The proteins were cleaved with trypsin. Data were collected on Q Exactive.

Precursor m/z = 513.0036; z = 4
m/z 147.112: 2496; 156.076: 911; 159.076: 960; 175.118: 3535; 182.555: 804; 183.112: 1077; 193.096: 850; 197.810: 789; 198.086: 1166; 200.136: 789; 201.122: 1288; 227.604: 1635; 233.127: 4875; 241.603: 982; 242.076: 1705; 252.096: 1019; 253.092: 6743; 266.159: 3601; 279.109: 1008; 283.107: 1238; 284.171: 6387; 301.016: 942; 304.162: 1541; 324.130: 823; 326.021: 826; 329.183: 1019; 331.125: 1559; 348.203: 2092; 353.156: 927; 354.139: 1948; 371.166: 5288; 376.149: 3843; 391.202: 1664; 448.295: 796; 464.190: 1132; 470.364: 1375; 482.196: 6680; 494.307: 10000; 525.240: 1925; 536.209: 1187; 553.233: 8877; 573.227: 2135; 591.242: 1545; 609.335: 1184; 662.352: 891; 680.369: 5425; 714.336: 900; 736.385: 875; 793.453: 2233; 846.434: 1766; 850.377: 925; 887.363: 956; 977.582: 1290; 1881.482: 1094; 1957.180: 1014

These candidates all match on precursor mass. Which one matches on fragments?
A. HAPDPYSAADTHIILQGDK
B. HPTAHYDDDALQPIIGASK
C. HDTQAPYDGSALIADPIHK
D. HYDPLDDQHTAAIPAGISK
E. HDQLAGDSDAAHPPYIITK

C
Matched ions (b and y): 1 for A, 1 for B, 12 for C, 2 for D and 2 for E.

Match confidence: 0.99
Fragment annotation: y1 +K 147.112 | y2 +H 284.171 | y4 +PI 494.307 | y5 +D 609.335 | y6 +A 680.369 | y7 +I 793.453 | y9 +AL 977.582 | b2 +HD 253.092 | b3 +T 354.139 | b4 +Q 482.196 | b4++ 241.603 | b5 +A 553.233 | y2-H2O 266.159 | y6-H2O 662.352 | b4-H2O 464.190 | b5-NH3 536.209 | a5 525.240 | internal SA 159.076 | internal GSAL 329.183 | internal DGSA 331.125 | internal PIH 348.203 | internal PYD 376.149 | internal PYDGSA 591.242